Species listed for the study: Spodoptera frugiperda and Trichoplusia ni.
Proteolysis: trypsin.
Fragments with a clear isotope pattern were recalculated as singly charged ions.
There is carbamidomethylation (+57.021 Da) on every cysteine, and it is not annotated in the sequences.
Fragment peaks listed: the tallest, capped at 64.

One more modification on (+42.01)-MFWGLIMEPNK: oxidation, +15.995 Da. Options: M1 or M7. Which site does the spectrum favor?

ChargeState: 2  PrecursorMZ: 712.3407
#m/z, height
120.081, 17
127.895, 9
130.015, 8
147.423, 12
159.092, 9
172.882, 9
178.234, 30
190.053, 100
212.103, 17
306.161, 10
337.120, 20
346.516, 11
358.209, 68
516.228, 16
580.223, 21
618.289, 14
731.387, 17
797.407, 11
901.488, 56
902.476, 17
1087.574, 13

The modification is located at M1, i.e. (+42.01)-M(+15.99)FWGLIMEPNK. Fits M1, not M7: b1 at 190.053, b4 at 580.223 and y8 at 901.488.

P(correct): 99%
Labelled peaks:
120.081  immonium F
159.092  immonium W
190.053  b1
212.103  internal-PN
337.120  b2
358.209  y3
516.228  b4-CH4SO
580.223  b4
618.289  y5
731.387  y6
901.488  y8
1087.574  y9